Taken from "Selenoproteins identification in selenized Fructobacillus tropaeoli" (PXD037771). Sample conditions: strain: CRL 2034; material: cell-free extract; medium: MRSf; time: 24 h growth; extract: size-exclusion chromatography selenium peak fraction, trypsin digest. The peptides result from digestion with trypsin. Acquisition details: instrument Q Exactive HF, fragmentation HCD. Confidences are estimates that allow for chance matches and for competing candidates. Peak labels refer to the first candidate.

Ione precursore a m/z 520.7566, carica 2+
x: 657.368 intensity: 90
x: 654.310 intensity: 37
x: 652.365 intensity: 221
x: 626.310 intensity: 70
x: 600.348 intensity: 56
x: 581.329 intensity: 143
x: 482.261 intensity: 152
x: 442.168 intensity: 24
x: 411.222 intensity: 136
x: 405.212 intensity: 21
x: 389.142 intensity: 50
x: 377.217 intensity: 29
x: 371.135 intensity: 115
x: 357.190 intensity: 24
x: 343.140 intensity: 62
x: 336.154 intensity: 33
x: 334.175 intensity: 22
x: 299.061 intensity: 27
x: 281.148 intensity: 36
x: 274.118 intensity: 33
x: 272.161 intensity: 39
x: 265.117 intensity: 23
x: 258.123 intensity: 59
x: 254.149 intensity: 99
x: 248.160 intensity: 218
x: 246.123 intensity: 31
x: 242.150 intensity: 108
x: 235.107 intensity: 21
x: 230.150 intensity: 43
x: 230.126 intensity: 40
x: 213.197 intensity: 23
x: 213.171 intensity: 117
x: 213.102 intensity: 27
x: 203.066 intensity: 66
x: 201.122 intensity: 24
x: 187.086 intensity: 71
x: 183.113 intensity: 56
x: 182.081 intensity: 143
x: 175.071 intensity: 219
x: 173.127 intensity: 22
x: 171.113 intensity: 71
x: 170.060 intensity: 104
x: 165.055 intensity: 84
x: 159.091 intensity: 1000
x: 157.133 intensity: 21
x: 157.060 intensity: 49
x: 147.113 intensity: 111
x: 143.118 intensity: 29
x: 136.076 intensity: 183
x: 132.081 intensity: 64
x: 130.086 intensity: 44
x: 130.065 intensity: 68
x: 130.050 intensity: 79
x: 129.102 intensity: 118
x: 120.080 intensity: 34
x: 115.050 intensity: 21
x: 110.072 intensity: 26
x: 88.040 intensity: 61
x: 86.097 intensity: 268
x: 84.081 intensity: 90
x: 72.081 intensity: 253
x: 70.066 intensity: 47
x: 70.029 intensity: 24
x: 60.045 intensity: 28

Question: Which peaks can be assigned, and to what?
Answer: 147.113 is y1; 248.160 is y2; 411.222 is y3; 482.261 is y4; 581.329 is y5; 652.365 is y6; 203.066 is b2; 389.142 is b3; 129.102 is y1-H2O; 130.086 is y1-NH3; 230.150 is y2-H2O; 371.135 is b3-H2O; 442.168 is b4-H2O; 88.040 is a1; 175.071 is a2; 143.118 is int. AV-CO; 171.113 is int. AV; 230.126 is int. WA-CO; 235.107 is int. AY; 242.150 is int. AVA; 246.123 is int. SW-CO; 258.123 is int. WA; 265.117 is int. YT; 274.118 is int. SW; 334.175 is int. VAY; 336.154 is int. AYT; 357.190 is int. WAV; 405.212 is int. AVAY; 60.045 is imm(S); 72.081 is imm(V); 84.081 is imm(K-NH3); 136.076 is imm(Y); 159.091 is imm(W)

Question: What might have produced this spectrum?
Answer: DSWAVAYTK
How sure: high

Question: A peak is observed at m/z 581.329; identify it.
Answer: The peak at m/z 581.329 is assigned to y5, which represents the last 5 residues (VAYTK), charge 1+.

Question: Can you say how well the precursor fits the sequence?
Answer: Calculation gives m/z 520.7560, hence an error of +1.1 ppm.

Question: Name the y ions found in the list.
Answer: y1, y2, y3, y4, y5 and y6.

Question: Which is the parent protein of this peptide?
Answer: Peptidoglycan transglycosylase/transpeptidas e (MrcB) (R53137_KAKDMLNK_00607, A0ABN9YPG0), residues 583 to 591; number of other genes with the same peptide: 1.